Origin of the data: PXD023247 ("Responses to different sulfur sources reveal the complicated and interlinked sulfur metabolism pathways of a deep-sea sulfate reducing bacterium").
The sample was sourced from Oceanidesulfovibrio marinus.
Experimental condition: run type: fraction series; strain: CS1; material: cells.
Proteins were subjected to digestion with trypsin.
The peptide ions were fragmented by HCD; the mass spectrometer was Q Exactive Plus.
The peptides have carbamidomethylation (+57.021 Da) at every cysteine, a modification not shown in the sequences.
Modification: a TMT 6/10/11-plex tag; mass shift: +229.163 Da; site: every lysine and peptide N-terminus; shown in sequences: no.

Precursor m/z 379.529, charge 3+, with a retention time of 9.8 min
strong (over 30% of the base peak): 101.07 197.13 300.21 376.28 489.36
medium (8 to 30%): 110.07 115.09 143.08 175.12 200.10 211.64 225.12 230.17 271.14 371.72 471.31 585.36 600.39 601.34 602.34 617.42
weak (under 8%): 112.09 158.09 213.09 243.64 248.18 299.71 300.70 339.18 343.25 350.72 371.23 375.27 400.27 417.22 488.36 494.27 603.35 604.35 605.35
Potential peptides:
1. M[Oxidation]HEATFR: high, 90%
Chemical formula: C46[13C]4H78N13[15N]O14S | Monoisotopic mass: 1135.5647 Da | Matched intensity: 11% | Backbone bonds with an ion: 2 of 6 | Protein match: Disulfide reductase (DQK91_21720, A0A6P1ZBR9) | Residues: 72-78 | Protein's organism: Oceanidesulfovibrio marinus | Measured neutral mass: 1135.565 Da | Order taken from the database: M1-E3, A4-F6
Ions assigned: 175.12 y1 | 494.27 y4 | 158.09 y1-NH3 | 110.07 imm(H) | 112.09 imm(R-NH3) | 230.17 tag ion